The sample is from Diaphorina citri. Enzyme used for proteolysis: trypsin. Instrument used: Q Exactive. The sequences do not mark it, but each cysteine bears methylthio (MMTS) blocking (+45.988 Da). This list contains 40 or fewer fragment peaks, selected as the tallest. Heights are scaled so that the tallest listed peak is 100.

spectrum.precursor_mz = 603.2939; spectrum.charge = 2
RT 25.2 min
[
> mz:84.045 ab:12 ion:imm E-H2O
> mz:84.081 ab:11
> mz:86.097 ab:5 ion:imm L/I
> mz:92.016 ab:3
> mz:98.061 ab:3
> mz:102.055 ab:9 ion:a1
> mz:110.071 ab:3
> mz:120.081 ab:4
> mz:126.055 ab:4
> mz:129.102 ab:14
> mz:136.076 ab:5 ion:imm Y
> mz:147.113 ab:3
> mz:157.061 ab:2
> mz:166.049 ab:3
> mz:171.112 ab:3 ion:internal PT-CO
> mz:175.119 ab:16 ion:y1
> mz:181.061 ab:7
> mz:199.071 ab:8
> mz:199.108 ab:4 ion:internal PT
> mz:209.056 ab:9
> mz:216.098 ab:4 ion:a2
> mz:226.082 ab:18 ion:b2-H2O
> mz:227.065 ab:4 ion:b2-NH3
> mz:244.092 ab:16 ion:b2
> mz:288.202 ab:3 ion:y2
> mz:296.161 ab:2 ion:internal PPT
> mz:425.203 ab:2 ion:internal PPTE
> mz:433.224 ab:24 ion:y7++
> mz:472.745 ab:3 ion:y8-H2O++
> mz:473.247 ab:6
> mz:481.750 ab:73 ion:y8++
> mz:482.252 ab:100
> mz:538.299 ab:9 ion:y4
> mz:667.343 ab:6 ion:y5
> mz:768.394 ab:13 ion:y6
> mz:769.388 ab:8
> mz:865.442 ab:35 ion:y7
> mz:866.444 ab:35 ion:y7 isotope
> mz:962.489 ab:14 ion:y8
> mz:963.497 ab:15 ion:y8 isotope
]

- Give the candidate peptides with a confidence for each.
  - ENPPTESYLR	99%

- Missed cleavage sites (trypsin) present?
  Missed sites: 0.

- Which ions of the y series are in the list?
  y1, y2, y4, y5, y6, y7 and y8.

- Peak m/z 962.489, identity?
  For m/z 962.489, the assignment is y8: the last 8 residues (PPTESYLR), charge 1+.

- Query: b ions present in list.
  b2.